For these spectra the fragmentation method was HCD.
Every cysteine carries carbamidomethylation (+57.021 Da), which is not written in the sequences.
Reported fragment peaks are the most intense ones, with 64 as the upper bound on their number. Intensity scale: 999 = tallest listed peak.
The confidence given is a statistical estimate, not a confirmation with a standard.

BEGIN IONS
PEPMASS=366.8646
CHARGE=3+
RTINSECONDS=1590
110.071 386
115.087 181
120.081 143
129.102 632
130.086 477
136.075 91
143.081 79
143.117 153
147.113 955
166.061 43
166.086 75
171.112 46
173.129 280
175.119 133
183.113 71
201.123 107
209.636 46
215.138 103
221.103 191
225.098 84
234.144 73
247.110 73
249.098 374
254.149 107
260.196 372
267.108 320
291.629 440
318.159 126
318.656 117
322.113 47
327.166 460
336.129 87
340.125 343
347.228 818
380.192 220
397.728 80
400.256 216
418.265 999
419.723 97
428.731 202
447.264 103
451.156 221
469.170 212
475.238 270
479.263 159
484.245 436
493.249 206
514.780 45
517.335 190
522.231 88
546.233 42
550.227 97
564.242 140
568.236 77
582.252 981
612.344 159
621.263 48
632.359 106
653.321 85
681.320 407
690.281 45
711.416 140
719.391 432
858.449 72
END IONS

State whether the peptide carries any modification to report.
No, none.

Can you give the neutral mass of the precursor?
Using (m/z − 1.00728) × 3, the mass is 1097.572 Da.

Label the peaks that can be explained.
110.07: immonium H
129.10: y1-H2O
130.09: y1-NH3
143.12: int VA-CO
147.11: y1
171.11: int VA
201.12: y4-NH3^2
209.64: y4^2
215.14: a2
225.10: int HS
249.10: int EH-H2O
260.20: y2
267.11: int EH
291.63: b5^2
322.11: int HSD-H2O
340.13: int HSD
347.23: y3
380.19: b3
400.26: y4-H2O
418.27: y4
419.72: y8-H2O^2
428.73: y8^2
469.17: int EHSD
484.25: y9-H2O^2
493.25: y9^2
517.34: y5
564.24: b5-H2O
582.25: b5
632.36: y6
653.32: a6
681.32: b6
719.39: y7

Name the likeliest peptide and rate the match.
LEHSDVASLK, 0.99

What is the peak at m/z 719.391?
You are looking at y7 at m/z 719.391, which corresponds to the last 7 residues (SDVASLK), charge 1+.

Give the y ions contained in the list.
y1, y2, y3, y4, y5, y6, y7, y8 and y9.

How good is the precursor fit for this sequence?
Error in ppm: +0.3 (calculated m/z 366.8645).

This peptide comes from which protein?
Catenin alpha-3 (CTNNA3, Q9UI47), residues 226 to 235.